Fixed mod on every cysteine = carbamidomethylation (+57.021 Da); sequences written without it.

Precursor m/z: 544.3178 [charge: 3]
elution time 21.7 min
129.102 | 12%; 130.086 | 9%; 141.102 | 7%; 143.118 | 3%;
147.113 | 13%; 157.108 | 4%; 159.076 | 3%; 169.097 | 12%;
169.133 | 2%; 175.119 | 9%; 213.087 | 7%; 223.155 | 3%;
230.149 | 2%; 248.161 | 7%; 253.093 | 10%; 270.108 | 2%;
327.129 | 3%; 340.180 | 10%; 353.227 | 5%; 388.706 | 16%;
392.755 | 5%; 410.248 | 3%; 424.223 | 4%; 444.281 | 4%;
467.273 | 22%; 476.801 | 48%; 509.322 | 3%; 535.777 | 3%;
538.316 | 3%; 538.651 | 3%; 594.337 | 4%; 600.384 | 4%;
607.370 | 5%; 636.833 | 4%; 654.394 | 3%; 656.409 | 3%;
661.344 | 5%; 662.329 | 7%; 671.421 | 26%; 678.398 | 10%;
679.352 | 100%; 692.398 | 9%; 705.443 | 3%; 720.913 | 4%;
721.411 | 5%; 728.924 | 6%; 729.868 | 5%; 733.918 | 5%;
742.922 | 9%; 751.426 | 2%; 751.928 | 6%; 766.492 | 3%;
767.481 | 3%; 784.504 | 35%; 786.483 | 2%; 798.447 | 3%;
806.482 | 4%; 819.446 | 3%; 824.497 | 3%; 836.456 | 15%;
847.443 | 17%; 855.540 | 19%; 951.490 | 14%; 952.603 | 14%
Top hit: RPVGGPDPALARPVTK
Conf.: 99%
Modified residues: none; Monoisotopic mass: 1629.9315 Da; Bonds covered: 11 of 15; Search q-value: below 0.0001; Measured neutral mass: 1629.932 Da
Fragment annotation: y1-H2O 129.10 | y1-NH3 130.09 | PA-CO internal 141.10 | y1 147.11 | PA internal 169.10 | PD internal 213.09 | y2-H2O 230.15 | y2 248.16 | GPD internal 270.11 | GGPD internal 327.13 | b7++ 340.18 | b3 353.23 | b8++ 388.71 | y7++ 392.76 | b4 410.25 | b9++ 424.22 | y4 444.28 | b5 467.27 | y9++ 476.80 | PALAR internal 509.32 | parent-H2O+++ 538.32 | parent-H2O+++ iso1 538.65 | b12++ 594.34 | y5 600.38 | y6-NH3 654.39 | b7-H2O 661.34 | b7-NH3 662.33 | y6 671.42 | b7 679.35 | b14++ 692.40 | y15-H2O++ 728.92 | b15-H2O++ 733.92 | b15++ 742.92 | y7-H2O 766.49 | y7-NH3 767.48 | y7 784.50 | a9 819.45 | b9 847.44 | y8 855.54 | y9 952.60

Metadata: Organism: Frankia alni ACN14a. The peptides come from proteins digested with trypsin. For these measurements the instrument was Q Exactive.